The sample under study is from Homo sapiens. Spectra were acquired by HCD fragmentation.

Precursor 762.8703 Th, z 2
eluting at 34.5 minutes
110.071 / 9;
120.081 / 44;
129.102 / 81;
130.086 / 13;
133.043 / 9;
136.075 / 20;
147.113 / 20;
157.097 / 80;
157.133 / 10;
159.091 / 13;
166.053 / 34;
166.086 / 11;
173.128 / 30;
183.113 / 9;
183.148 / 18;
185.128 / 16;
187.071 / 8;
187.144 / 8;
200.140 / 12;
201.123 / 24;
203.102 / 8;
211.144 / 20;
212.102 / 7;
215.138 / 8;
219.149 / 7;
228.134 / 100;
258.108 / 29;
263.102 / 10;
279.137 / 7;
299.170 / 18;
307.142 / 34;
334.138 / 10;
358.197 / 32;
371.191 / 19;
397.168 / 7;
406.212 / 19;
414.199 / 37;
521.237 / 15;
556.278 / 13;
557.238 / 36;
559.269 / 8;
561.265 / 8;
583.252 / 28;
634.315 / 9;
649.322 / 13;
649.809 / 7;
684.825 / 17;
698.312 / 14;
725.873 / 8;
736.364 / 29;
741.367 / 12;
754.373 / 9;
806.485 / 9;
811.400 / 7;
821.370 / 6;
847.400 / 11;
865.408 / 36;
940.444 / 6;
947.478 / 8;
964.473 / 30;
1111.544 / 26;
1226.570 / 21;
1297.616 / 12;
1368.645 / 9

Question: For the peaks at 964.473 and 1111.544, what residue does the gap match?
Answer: The gap amounts to 147.071; the matching residue is phenylalanine (F) at residue mass 147.068.

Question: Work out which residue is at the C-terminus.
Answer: The residue is lysine (K).

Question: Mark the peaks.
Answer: y1 = 147.113, y2 = 307.142, y3 = 406.212, y4 = 521.237, y6 = 736.364, y7 = 865.408, y8 = 964.473, y9 = 1111.544, y9^2+ = 556.278, y10 = 1226.570, y11 = 1297.616, y12 = 1368.645, y12^2+ = 684.825, b1 = 157.097, b2 = 228.134, b3 = 299.170, b4 = 414.199, b5 = 561.265, y1-17 = 130.086, y7-18 = 847.400, a1 = 129.102, a2 = 200.140, int AD = 187.071, int AAD = 258.108, int DF = 263.102, int ADF = 334.138, immonium F = 120.081, immonium C(cam) = 133.043

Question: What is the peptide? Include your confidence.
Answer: (+43.01)-LAADFVESKDVC(+57.02)K
Assignment confidence: very high